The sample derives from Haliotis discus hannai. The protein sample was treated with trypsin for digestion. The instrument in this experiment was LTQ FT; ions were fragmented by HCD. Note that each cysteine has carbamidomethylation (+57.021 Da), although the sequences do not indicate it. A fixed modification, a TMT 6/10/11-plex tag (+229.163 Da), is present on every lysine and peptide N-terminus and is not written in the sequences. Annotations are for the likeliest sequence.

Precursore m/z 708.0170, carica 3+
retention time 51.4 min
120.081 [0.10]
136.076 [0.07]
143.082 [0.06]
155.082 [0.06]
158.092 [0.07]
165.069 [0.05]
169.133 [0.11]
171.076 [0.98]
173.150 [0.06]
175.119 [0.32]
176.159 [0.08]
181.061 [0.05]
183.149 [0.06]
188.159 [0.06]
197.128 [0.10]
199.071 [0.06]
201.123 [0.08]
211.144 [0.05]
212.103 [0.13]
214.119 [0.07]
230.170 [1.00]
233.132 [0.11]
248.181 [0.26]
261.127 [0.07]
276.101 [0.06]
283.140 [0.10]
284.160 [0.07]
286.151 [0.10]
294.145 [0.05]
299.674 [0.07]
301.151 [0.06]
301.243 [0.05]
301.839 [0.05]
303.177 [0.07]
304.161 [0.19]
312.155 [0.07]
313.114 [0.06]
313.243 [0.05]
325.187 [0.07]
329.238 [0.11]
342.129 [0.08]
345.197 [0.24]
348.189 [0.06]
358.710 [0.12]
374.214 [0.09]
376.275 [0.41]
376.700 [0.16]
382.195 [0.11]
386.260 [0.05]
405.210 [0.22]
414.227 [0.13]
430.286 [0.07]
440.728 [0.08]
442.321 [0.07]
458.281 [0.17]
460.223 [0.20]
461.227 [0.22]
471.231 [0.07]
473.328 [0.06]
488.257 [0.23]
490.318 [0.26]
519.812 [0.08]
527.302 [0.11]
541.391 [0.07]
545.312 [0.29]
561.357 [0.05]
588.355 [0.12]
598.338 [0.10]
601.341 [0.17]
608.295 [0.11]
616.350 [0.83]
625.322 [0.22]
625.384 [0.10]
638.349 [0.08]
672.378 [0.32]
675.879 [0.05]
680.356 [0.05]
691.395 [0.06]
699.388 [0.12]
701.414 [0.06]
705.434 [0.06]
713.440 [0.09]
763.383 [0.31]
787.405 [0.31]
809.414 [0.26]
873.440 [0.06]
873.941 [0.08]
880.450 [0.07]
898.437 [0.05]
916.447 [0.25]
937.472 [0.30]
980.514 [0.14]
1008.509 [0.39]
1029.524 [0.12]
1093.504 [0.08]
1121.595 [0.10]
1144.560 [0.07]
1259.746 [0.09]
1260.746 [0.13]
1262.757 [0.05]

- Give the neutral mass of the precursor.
  The expression (m/z − 1.00728) × 3 evaluates to 2121.029 Da.

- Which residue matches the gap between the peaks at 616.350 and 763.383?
  They sit 147.033 apart, and that matches methionine (M) with oxidation (residue mass 147.035).

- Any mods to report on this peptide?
  Yes, the peptide carries oxidation on M5.

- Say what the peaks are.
  158.092  y1-NH3+
175.119  y1+
230.170  intact tag
286.151  y2-NH3+
303.177  y2+
345.197  b1+
374.214  y3+
430.286  a2+
458.281  b2+
471.231  y4-NH3+
488.257  y4+
527.302  b3-H2O+
545.312  b3+
588.355  a4+
598.338  b4-H2O+
601.341  y5+
616.350  b4+
672.378  y6+
699.388  b5-CH4SO+
763.383  b5+
787.405  y7+
873.440  b6-H2O+
898.437  y8-H2O+
916.447  y8+
1029.524  y9+
1093.504  b8+
1144.560  y10+

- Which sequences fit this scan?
  DISAM[Oxidation]QSDLEDAINAQR
ID confidence: 0.99
Alternative assignments: none

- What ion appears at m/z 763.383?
  m/z 763.383 is assigned as b5+, that is, the first 5 residues (DISAM), charge 1+.

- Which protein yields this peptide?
  Paramyosin (A0A286QYA2), residues 656 to 672.

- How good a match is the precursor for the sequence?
  The mass error is +3.8 ppm, as the calculated m/z is 708.0143.